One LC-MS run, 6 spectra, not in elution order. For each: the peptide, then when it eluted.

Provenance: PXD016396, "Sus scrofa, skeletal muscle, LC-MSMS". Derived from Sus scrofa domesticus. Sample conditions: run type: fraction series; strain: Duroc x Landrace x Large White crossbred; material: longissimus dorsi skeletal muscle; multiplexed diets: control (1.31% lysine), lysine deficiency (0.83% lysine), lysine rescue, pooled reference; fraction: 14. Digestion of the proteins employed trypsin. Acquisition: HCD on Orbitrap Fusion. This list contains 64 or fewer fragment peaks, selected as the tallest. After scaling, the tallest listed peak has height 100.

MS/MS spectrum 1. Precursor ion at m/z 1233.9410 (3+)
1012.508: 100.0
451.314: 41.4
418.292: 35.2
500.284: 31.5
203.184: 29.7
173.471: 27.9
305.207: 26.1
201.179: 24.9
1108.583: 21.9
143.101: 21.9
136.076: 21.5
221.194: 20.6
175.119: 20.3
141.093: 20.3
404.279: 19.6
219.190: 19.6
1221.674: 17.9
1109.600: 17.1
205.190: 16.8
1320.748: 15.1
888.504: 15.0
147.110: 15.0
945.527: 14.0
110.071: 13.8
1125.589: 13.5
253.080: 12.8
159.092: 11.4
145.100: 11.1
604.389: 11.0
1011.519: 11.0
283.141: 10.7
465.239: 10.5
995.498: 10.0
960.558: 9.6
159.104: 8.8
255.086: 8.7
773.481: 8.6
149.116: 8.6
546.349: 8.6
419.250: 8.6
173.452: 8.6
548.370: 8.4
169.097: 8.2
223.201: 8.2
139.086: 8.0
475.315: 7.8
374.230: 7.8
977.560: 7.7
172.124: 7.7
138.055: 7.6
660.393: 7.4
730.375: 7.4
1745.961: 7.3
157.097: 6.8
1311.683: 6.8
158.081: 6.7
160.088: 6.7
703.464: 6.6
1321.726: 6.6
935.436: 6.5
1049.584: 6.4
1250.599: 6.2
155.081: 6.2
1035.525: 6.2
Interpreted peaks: 175.119 is y1 +R, 500.284 is y4 +PVE, 730.375 is y6 +TE, 1012.508 is y9 +PAN, 1125.589 is y10 +I, 1311.683 is y11 +W, 418.292 is b1 +[+304.2054]-I, 475.315 is b2 +G, 546.349 is b3 +A, 660.393 is b5 +GG, 773.481 is b6 +I, 888.504 is b7 +D, 945.527 is b8 +G, 1108.583 is b9 +Y, 1221.674 is b10 +L, 1320.748 is b11 +V, 995.498 is y9-17, 283.141 is internal PAN, 136.076 is immonium Y, 159.092 is immonium W
Shortlist:
1. [+304.2054]-IGAGGIDGYLVEYC[+57.0215]VEGSDEWIPANTEPVER, high
RT (min): 66.7

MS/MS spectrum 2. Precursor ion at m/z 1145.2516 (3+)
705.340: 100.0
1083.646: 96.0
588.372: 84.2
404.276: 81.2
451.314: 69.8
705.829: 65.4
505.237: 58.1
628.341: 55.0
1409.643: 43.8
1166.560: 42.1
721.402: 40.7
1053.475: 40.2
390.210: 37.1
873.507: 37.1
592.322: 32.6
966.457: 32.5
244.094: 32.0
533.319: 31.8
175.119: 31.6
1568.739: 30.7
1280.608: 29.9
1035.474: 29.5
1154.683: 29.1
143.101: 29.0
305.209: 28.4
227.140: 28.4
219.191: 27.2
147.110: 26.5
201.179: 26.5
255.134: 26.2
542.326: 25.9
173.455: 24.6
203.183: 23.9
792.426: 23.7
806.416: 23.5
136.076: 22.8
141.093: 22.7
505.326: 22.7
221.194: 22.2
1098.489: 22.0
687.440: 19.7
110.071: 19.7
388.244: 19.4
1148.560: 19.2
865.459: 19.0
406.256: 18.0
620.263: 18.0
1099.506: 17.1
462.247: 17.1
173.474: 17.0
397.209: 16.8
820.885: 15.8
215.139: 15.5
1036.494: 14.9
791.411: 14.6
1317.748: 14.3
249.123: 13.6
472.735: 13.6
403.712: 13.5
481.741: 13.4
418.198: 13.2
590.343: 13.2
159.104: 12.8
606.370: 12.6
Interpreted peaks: 451.314 is y1 +K[+304.2054], 588.372 is y2 +H, 687.440 is y3 +V, 873.507 is y5 +GE, 1083.646 is y7 +PI, 542.326 is y7^2, 1154.683 is y8 +A, 1317.748 is y9 +Y, 404.276 is b1 +[+304.2054]-V, 533.319 is b2 +E, 590.343 is b3 +G, 806.416 is b5 +DT, 966.457 is b6 +C[+57.0215], 1053.475 is b7 +S, 1166.560 is b8 +L, 1280.608 is b9 +N, 1409.643 is b10 +E, 1035.474 is b7-18, 1148.560 is b8-18, 505.326 is a2, 215.139 is internal TI, 244.094 is internal NE, 249.123 is internal FT, 397.209 is internal PIGE, 110.071 is immonium H, 136.076 is immonium Y, 305.209 is whole tag
Shortlist:
1. [+304.2054]-VEGDTC[+57.0215]SLNEFTITGSTYAPIGEVHK[+304.2054], very high
RT (min): 59.7

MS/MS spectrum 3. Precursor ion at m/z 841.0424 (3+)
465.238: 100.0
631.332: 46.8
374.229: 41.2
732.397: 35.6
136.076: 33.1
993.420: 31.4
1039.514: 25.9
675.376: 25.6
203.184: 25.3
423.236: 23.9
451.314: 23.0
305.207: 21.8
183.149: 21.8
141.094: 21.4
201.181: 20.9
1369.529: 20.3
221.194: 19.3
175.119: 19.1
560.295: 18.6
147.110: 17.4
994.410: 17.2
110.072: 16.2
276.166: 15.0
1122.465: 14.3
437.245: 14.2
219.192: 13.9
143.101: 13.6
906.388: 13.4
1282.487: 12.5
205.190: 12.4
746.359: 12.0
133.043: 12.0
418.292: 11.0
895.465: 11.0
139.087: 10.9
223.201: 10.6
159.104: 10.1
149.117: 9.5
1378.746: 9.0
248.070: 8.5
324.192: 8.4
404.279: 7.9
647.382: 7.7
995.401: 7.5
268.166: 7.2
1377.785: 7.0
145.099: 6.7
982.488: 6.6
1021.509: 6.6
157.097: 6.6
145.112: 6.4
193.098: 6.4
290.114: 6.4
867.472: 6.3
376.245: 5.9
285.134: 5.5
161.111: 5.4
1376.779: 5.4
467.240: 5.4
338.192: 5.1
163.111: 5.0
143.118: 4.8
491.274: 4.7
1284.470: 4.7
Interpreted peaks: 175.119 is y1 +R, 276.166 is y2 +T, 423.236 is y3 +F, 560.295 is y4 +H, 631.332 is y5 +A, 746.359 is y6 +D, 906.388 is y7 +C[+57.0215], 993.420 is y8 +S, 1122.465 is y9 +E, 1282.487 is y10 +C[+57.0215], 1369.529 is y11 +S, 465.238 is b1 +[+304.2054]-C[+57.0215], 675.376 is b3 +PI, 732.397 is b4 +G, 895.465 is b5 +Y, 982.488 is b6 +S, 1039.514 is b7 +G, 1021.509 is b7-18, 437.245 is a1, 647.382 is a3, 867.472 is a5, 248.070 is internal SC[+57.0215], 268.166 is internal PIG, 285.134 is internal HF, 110.072 is immonium H, 133.043 is immonium C(cam), 136.076 is immonium Y
Shortlist:
1. [+304.2054]-C[+57.0215]PIGYSGLSC[+57.0215]ESC[+57.0215]DAHFTR, very high
RT (min): 44.7

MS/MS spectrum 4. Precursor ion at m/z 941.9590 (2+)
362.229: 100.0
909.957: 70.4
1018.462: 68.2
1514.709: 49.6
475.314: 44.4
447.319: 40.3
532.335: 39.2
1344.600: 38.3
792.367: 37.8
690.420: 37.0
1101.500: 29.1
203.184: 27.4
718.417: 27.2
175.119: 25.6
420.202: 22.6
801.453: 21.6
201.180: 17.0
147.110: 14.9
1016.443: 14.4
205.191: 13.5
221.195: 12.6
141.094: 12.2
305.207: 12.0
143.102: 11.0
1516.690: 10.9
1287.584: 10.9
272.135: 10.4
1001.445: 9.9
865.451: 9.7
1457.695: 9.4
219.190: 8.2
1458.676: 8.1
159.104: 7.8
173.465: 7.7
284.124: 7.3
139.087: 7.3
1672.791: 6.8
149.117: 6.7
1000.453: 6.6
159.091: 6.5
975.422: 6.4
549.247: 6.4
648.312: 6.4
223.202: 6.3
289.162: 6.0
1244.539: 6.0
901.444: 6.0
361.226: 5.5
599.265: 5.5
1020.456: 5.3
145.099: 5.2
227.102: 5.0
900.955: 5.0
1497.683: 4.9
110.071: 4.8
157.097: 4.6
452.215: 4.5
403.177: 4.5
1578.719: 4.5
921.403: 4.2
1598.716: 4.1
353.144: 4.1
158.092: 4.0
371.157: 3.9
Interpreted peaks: 175.119 is y1 +R, 289.162 is y2 +N, 420.202 is y3 +M, 549.247 is y4 +E, 648.312 is y5 +V, 792.367 is y7 +GS, 921.403 is y8 +E, 1018.462 is y9 +P, 362.229 is b1 +[+304.2054]-G, 475.314 is b2 +I, 532.335 is b3 +G, 718.417 is b4 +W, 865.451 is b5 +M[+15.9949], 158.092 is y1-17, 272.135 is y2-17, 403.177 is y3-17, 1000.453 is y9-18, 1001.445 is y9-17, 1101.500 is y10-64, 1344.600 is y12-64, 801.453 is b5-64, 447.319 is a2, 690.420 is a4, 909.957 is p-64^2, 227.102 is internal PE, 284.124 is internal PEG, 371.157 is internal PEGS, 599.265 is internal PEGSVE, 159.091 is immonium W
Shortlist:
1. [+304.2054]-GIGWM[+15.9949]PEGSVEMNR, very high
RT (min): 49.0

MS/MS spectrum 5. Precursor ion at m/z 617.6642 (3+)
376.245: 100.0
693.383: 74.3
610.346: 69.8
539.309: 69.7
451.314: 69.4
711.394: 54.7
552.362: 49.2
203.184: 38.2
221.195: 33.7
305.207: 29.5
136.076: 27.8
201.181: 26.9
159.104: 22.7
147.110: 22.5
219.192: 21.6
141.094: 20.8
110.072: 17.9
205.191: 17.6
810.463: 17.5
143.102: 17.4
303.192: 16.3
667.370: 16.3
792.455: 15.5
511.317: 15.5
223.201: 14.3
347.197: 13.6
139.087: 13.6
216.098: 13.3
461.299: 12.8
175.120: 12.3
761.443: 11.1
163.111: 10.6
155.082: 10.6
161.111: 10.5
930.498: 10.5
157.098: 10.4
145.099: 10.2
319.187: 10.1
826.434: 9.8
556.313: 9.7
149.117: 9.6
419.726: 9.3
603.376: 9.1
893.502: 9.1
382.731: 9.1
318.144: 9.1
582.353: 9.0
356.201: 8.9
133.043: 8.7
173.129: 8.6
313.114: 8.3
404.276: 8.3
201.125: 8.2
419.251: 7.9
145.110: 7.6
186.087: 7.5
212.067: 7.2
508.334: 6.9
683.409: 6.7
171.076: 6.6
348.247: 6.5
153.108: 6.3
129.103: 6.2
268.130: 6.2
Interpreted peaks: 451.314 is y1 +K[+304.2054], 552.362 is y2 +T, 826.434 is y4 +NC[+57.0215], 376.245 is b1 +[+304.2054]-A, 539.309 is b2 +Y, 610.346 is b3 +A, 711.394 is b4 +T, 810.463 is b5 +V, 693.383 is b4-18, 792.455 is b5-18, 893.502 is b6-18, 511.317 is a2, 582.353 is a3, 216.098 is internal TN, 133.043 is immonium C(cam), 136.076 is immonium Y
Shortlist:
1. [+304.2054]-AYATVTNNC[+57.0215]TK[+304.2054], very high
RT (min): 31.1

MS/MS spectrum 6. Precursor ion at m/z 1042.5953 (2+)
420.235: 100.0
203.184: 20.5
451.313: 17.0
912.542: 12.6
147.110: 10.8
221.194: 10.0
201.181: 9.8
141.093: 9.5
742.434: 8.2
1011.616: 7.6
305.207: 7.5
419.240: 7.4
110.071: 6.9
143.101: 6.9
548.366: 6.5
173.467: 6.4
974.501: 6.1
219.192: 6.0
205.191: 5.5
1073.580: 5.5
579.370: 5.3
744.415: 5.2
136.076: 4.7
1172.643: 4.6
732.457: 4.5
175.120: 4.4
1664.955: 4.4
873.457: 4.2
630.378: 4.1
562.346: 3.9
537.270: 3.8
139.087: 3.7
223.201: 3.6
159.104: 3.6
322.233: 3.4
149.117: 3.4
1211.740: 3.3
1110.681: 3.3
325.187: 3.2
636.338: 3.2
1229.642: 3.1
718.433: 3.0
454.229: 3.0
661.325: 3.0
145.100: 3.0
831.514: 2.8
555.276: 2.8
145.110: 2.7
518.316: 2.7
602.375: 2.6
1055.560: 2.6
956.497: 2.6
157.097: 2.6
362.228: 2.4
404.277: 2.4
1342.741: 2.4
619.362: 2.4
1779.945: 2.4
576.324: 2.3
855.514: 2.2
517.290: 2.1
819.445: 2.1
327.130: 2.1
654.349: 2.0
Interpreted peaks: 451.313 is y1 +K[+304.2054], 579.370 is y2 +Q, 742.434 is y3 +Y, 855.514 is y4 +L, 912.542 is y5 +G, 1011.616 is y6 +V, 1110.681 is y7 +V, 1211.740 is y8 +T, 1664.955 is y12, 420.235 is b1 +[+304.2054]-D, 517.290 is b2 +P, 630.378 is b3 +L, 744.415 is b4 +N, 873.457 is b5 +E, 974.501 is b6 +T, 1073.580 is b7 +V, 1172.643 is b8 +V, 1229.642 is b9 +G, 1342.741 is b10 +L, 562.346 is y2-17, 956.497 is b6-18, 1055.560 is b7-18, 602.375 is a3, 157.097 is internal VG, 325.187 is internal PLN, 454.229 is internal PLNE, 555.276 is internal PLNET, 136.076 is immonium Y
Shortlist:
1. [+304.2054]-DPLNETVVGLYQK[+304.2054], very high
RT (min): 57.9